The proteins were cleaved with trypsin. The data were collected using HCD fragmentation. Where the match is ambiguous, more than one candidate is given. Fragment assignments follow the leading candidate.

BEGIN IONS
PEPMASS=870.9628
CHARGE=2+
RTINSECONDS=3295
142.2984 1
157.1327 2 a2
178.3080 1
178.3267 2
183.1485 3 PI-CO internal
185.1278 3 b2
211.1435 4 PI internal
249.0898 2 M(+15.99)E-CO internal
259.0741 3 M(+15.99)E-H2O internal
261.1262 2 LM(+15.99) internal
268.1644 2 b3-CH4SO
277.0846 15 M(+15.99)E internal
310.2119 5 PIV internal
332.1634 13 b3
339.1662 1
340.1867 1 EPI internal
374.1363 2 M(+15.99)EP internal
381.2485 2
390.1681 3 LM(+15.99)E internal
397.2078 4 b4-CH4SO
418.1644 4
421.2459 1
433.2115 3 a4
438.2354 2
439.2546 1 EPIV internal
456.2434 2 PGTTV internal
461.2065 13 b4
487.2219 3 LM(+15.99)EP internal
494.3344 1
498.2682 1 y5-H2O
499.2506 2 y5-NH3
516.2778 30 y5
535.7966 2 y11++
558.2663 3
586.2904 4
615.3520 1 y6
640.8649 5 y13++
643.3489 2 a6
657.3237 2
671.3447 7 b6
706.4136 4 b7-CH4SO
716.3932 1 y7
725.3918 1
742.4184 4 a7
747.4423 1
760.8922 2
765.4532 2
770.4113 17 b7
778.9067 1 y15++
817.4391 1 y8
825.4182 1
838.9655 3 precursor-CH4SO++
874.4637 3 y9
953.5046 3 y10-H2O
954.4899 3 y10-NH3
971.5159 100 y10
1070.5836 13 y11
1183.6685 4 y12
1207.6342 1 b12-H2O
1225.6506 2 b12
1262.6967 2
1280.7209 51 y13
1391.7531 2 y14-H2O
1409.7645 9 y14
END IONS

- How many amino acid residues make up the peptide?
  17 amino acid residues.

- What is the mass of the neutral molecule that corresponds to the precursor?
  1739.911 Da, where the mass equals 2 times (m/z − 1.00728).

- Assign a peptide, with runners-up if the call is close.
  ALM(+15.99)EPIVPGTTVPNGTK (prob. 99%)

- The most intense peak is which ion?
  You are looking at y10 at m/z 971.5159, which corresponds to the last 10 residues (PGTTVPNGTK), charge 1+.